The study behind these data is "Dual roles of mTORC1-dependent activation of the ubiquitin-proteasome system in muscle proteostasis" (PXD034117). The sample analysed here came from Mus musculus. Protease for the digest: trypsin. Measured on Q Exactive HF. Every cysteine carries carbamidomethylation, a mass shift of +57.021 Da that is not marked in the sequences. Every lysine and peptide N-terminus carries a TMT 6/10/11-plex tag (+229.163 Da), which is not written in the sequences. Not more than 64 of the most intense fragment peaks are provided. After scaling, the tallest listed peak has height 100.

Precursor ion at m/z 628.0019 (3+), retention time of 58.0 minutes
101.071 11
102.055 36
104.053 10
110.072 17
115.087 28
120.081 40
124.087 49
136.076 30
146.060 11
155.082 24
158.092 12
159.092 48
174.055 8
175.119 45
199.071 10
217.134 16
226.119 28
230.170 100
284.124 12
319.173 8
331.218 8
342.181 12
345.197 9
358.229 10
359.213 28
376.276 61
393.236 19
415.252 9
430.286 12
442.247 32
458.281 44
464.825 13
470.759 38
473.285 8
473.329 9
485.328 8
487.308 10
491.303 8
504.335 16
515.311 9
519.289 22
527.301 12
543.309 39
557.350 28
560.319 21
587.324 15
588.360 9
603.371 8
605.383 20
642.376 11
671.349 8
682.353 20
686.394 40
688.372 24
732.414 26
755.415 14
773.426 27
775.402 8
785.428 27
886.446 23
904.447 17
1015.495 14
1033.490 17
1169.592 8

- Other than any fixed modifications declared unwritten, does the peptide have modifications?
  No modification to report.

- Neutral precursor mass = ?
  1880.984 Da, i.e. (m/z − 1.00728) × 3.

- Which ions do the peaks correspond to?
  intact tag = 230.170, y1 = 376.276, b2 = 458.281, imm. E = 102.055, b4 = 688.372, y3 = 605.383, b7 = 1033.490, b6 = 904.447, y2 = 504.335, b3 = 587.324, a2 = 430.286, imm. Q = 101.071, y2-NH3 = 487.308, imm. M = 104.053, b1 = 345.197, y3-NH3 = 588.360, b5 = 775.402

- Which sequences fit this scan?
  DIETSEEMLTQK
Chance of being right: 99%

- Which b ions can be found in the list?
  b1, b2, b3, b4, b5, b6 and b7.